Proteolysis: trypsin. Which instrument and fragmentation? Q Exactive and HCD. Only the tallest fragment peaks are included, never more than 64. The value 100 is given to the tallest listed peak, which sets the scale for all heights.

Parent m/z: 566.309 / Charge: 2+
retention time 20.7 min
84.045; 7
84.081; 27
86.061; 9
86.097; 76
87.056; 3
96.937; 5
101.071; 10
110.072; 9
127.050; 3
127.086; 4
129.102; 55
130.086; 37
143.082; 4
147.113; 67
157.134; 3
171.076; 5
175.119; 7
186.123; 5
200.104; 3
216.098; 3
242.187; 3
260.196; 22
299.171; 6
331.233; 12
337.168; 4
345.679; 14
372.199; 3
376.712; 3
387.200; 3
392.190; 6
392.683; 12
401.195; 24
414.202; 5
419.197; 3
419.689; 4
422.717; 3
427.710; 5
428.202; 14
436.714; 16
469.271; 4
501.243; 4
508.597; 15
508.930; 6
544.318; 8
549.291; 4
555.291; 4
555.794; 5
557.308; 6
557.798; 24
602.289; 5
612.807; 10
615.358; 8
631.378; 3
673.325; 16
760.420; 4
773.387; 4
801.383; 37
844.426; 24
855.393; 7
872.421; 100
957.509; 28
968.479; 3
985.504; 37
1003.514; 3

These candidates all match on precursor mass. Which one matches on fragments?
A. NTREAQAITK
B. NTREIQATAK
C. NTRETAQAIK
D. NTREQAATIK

Option: C; peptide: NTRETAQAIK.

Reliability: confident, 99%
Annotated peaks:
872.421: b8
86.097: imm. L/I
147.113: y1
129.102: y1-H2O
985.504: b9
130.086: y1-NH3
801.383: b7
957.509: a9
84.081: imm. K-NH3
844.426: a8
401.195: b7++
557.798: prec-NH3++
260.196: y2
436.714: b8++
673.325: b6
428.202: b8-NH3++
392.683: b7-NH3++
331.233: y3
101.071: imm. Q
84.045: imm. E-H2O
855.393: b8-NH3
557.308: prec-H2O++
392.190: b7-H2O++
602.289: b5
427.710: b8-H2O++
773.387: a7
501.243: b4
337.168: b6++
760.420: y7
87.056: a1
372.199: b3
200.104: int(AQ)
242.187: y2-H2O
968.479: b9-NH3
631.378: y6
387.200: int(TRE)
216.098: b2